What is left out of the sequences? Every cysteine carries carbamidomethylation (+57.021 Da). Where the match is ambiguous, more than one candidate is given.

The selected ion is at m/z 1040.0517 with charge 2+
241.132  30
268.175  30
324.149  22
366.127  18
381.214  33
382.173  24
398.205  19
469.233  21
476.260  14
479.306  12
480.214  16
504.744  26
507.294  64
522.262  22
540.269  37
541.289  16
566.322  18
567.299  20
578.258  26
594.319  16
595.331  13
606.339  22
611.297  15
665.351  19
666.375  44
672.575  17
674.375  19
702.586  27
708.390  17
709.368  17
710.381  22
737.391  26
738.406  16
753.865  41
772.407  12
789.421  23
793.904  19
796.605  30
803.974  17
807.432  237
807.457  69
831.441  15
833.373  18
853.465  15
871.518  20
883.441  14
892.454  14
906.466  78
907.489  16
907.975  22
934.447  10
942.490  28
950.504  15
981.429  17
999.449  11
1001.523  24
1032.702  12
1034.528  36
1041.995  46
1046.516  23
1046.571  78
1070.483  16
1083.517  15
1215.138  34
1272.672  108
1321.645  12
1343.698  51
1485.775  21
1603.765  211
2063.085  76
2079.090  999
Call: PVAPAASAAAPEPPPFNIYAK [probable, 90%]
Molecular formula: C98H147N23O27
Precursor mass error: +2.5 ppm
Explained intensity: 54%
Backbone bonds with an ion: 8 of 20
Protein's organism: Caulobacter vibrioides
Peak identities: precursor = 2079.090 | b10 = 807.432 | y11 = 1272.672 | y18++ = 906.466 | y9 = 1046.571 | b6 = 507.294 | y12 = 1343.698 | y3 = 381.214 | b10-H2O = 789.421 | y14 = 1485.775 | int. PAASA = 398.205 | b8 = 665.351 | b7 = 594.319

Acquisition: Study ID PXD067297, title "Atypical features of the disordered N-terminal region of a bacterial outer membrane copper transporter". Sample organism: Caulobacter vibrioides NA1000. Recorded for this sample: strain: NA1000; medium: PYE. Digestion: trypsin. The spectra were recorded on timsTOF Pro.